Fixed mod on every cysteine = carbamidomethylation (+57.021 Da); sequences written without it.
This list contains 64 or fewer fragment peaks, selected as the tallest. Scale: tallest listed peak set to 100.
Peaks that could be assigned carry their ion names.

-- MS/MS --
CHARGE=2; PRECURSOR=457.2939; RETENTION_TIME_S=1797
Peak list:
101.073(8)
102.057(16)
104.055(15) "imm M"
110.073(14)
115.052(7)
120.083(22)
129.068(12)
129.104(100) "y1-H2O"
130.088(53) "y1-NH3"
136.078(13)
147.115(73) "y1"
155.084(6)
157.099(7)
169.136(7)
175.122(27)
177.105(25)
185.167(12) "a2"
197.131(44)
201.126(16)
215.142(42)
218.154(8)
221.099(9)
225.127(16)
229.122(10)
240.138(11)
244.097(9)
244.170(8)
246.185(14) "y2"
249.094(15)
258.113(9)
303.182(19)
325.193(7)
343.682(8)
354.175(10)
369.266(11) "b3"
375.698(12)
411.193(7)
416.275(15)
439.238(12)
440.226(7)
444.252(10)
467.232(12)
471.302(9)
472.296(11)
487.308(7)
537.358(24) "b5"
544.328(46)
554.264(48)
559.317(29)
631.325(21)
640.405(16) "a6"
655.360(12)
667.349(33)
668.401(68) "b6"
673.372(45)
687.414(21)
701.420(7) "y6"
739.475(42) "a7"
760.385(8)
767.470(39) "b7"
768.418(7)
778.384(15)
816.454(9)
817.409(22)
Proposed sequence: VIRPAMVK
Estimated confidence: confident
Modifications: none
Molecular formula: C41H76N12O9S
Monoisotopic mass: 912.5579 Da
Mass error: +16.8 ppm
Source protein: Protein GrpE (grpE, A0A1D2LDY7)
Taxon: Brochothrix thermosphacta
Order not shown by the fragments: V1-I2, P4-A5

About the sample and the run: Sample details: material: bacterial cells; medium: meat simulation medium; time: exponential growth phase. The proteins were cleaved with trypsin. Spectra from Q Exactive HF-X, fragmentation method HCD.